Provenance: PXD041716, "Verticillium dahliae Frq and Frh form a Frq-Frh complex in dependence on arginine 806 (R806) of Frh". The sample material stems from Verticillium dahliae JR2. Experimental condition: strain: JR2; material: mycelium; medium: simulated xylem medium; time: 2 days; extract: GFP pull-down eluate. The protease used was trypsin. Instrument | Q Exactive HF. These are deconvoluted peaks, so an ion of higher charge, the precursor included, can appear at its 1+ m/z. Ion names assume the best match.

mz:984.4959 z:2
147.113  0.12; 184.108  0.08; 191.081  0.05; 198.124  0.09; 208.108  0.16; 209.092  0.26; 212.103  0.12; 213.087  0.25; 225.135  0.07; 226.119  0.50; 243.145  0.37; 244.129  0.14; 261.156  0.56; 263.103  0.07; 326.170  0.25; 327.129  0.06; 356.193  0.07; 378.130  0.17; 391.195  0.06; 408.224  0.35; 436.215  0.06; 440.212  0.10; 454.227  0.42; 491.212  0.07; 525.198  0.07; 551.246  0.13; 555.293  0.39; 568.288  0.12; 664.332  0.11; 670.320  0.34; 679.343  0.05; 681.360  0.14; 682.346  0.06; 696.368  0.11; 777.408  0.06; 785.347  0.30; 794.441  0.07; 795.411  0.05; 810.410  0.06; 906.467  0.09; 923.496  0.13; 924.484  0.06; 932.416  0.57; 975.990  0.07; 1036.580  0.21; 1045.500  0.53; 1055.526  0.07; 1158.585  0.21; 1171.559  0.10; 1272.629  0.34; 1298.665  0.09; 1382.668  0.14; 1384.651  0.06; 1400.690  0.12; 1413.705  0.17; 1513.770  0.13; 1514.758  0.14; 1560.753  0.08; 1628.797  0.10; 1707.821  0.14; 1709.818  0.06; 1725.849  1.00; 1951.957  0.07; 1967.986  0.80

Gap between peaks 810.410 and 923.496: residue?
Delta = 113.086; match: leucine or isoleucine (L/I) (residue mass 113.084).

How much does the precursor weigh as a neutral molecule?
Multiplying (m/z − 1.00728) by 2 gives a neutral mass of 1966.977 Da.

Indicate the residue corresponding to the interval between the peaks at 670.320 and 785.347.
The step is 115.027; aspartate (D) has residue mass 115.027 and matches it.

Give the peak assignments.
y14 1725.849, p 1967.986, y7 932.416, y2 261.156, y8 1045.500, b2-17 226.119, internal PDLQ 454.227, y4 555.293, b2 243.145, y3 408.224, y5 670.320, y10 1272.629, y6 785.347, internal PDL 326.170, internal PD 213.087, y9 1158.585, b9 1036.580, b12 1413.705, internal FDD 378.130, y11-18 1382.668, y2-17 244.129, internal PDLQNL 681.360, y12 1513.770, b8 923.496, internal NP 212.103, y11 1400.690, y1 147.113, b6 696.368, y13 1628.797, internal NPDL 440.212, b8-17 906.467, b11 1298.665, internal NP-28 184.108, b2-18 225.135, internal FD 263.103, internal FDDF 525.198, internal LQN 356.193, p-17(2+) 975.990, internal LFDD 491.212, y3-17 391.195, internal NPD 327.129, b7 810.410, b6-17 679.343

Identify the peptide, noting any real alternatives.
KNPDLQNLLFDDFFNK - confident

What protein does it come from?
6-phosphogluconate dehydrogenase, decarboxylating (VDGE_04413, A0A444S3I9), residues 412 to 427 (shared; other genes: 1).

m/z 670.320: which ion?
The peak at m/z 670.320 is the ion y5, which here means the last 5 residues (DFFNK), charge 1+.